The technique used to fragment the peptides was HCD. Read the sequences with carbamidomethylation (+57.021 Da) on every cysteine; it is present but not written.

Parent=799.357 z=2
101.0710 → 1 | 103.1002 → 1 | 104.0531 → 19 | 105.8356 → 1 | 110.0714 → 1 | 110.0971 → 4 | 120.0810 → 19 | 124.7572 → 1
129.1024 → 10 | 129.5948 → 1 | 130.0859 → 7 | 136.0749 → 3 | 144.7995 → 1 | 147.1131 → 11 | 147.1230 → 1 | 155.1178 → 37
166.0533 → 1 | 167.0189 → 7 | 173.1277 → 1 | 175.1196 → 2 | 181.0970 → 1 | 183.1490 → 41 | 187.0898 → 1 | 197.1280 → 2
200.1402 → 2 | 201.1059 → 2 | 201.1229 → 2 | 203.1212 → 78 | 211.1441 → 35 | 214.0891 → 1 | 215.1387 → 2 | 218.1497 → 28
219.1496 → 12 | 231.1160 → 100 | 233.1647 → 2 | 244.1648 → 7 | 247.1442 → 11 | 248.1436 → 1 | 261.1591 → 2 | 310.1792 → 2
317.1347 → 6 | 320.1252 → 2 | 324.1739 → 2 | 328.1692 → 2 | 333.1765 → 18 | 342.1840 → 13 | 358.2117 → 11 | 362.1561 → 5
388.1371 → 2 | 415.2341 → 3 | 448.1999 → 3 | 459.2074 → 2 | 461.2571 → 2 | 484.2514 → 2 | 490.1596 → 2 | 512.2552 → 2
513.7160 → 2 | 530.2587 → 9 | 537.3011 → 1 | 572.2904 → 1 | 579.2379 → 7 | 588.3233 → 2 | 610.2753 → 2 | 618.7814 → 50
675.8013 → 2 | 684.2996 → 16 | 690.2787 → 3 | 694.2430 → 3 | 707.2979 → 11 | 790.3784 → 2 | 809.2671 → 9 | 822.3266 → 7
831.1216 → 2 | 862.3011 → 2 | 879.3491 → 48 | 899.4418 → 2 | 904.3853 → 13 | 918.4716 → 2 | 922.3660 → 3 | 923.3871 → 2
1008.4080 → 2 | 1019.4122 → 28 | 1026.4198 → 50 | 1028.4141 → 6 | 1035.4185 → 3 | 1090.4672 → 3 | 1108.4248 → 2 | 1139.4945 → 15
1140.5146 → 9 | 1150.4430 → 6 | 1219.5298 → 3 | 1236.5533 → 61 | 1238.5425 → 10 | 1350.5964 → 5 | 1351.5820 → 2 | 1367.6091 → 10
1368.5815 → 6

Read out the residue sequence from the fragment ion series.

The precursor at m/z 799.357, charge 2+, has a neutral mass of 1596.699 Da.

The y ladder begins at 19.018 (water plus a proton) and is read from the C-terminus:
y1 147.1131: +128.0953 = K
y2 218.1497: +71.0366 = A
y3 333.1765: +115.0268 = perhaps D
y4 448.1999: +115.0234 = D
y5 579.2379: +131.0380 = M
y6 707.2979: +128.0600 = Q
y7 822.3266: +115.0287 = D
y8 879.3491: +57.0225 = G
y9 1026.4198: +147.0707 = F
y10 1139.4945: +113.0747 = L/I
y11 1236.5533: +97.0588 = P
y12 1367.6091: +131.0558 = M
Delta (MH+ - last y): 230.10 = tentatively E + T, or M + V, order unknown

b fragments, read from the N-terminus, starting with one proton (1.007):
b2 231.1160: +230.1087 = tentatively E + T, or M + V, order unknown
b3 362.1561: +131.0401 = M
b4 459.2074: +97.0513 = P
b5 572.2904: +113.0830 = L/I

That gives [230.1087 Da]MPLFGDQMD[115.0268 Da]AK; these steps do not settle the rest. L stands for leucine or isoleucine, which have the same mass.

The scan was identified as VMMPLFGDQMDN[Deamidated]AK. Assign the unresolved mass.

Gap 230.1087 -> VM (230.109)
Gap 115.0268 -> N[Deamidated] (115.027)
Whole peptide: calculated 1596.699 Da, measured 1596.699.

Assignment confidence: 0.99
Ions assigned: Imm-Q (101.0710), Imm-M (104.0531), Imm-F (120.0810), y1-H2O (129.1024), y1-NH3 (130.0859), y1 (147.1131), int. PL-CO (183.1490), y2-H2O (200.1402), y2-NH3 (201.1229), a2 (203.1212), int. PL (211.1441), y2 (218.1497), b2 (231.1160), int. LF-CO (233.1647), int. LF (261.1591), int. FGD (320.1252), y3 (333.1765), int. MPL (342.1840), int. PLF (358.2117), b3 (362.1561), int. PLFG (415.2341), y4 (448.1999), b4 (459.2074), int. DQMD (490.1596), y9++ (513.7160), int. PLFGD (530.2587), b5 (572.2904), y5 (579.2379), y11-NH3++ (610.2753), y11++ (618.7814), y12++ (684.2996), y6-NH3 (690.2787), y6 (707.2979), y7 (822.3266), y8 (879.3491), y9-H2O (1008.4080), y9 (1026.4198), y10 (1139.4945), y11-NH3 (1219.5298), y11 (1236.5533), y12 (1367.6091)